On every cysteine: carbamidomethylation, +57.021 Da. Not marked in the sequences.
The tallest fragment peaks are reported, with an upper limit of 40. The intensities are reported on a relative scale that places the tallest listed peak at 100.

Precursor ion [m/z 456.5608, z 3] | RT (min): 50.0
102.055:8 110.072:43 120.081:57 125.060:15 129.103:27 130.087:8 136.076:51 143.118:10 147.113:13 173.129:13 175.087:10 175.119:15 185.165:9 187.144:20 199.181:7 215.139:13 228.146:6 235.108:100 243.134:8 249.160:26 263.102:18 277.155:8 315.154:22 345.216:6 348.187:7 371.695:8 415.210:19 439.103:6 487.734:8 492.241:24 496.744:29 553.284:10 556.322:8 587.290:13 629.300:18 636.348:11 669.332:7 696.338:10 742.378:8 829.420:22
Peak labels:
ion	m/z
Imm-E	102.06
Imm-H	110.07
Imm-F	120.08
Imm-Y	136.08
y1	175.12
a2	235.11
int. IY-28	249.16
b2	263.10
int. IY	277.16
y5^2	315.15
y6^2	371.70
y7^2	415.21
y8-18^2	487.73
y4	492.24
y8^2	496.74
y9^2	553.28
y5	629.30
y6	742.38
y7	829.42
Putative peptide: DFIYSLHSTER
ID confidence: 0.99
Modified residues: none; Chemical formula: C61H90N16O20; Theoretical neutral mass: 1366.6517 Da; Share of listed intensity explained: 69%; Source protein: Transmembrane protein 65 (Tmem65, Q4VAE3); Residues: 68-78; Residues the ladder does not order: D1-F2, S8-E10

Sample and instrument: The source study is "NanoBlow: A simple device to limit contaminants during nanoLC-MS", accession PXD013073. This one is from Mus musculus. Recorded for this sample: material: brain tryptic digest; dose: 100 ng peptide injected. Protease: trypsin. These are HCD spectra acquired on Q Exactive.